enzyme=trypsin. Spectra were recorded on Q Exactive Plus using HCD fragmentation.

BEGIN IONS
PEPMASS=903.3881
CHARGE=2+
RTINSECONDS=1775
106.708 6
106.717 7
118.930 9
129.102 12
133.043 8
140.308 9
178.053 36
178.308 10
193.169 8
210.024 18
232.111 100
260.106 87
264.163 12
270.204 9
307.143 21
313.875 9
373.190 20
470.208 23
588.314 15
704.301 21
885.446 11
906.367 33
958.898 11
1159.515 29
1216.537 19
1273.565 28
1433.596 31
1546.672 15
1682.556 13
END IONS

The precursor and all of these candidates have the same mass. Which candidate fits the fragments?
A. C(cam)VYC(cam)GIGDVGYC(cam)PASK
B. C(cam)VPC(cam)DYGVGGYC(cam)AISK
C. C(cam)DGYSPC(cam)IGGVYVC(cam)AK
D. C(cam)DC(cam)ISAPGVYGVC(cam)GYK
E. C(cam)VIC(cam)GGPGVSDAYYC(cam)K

Option E: C(cam)VIC(cam)GGPGVSDAYYC(cam)K. Number of matched b and y ions: 2 for A, 2 for B, 0 for C, 0 for D and 11 for E.

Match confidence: 99%
Peak annotations: [(307.143, "y2 +C(cam)K"), (470.208, "y3 +Y"), (704.301, "y5 +AY"), (906.367, "y7 +SD"), (1159.515, "y10 +PGV"), (1216.537, "y11 +G"), (1273.565, "y12 +G"), (1433.596, "y13 +C(cam)"), (1546.672, "y14 +I"), (260.106, "b2 +C(cam)V"), (373.190, "b3 +I"), (129.102, "y1-H2O"), (133.043, "a1"), (232.111, "a2")]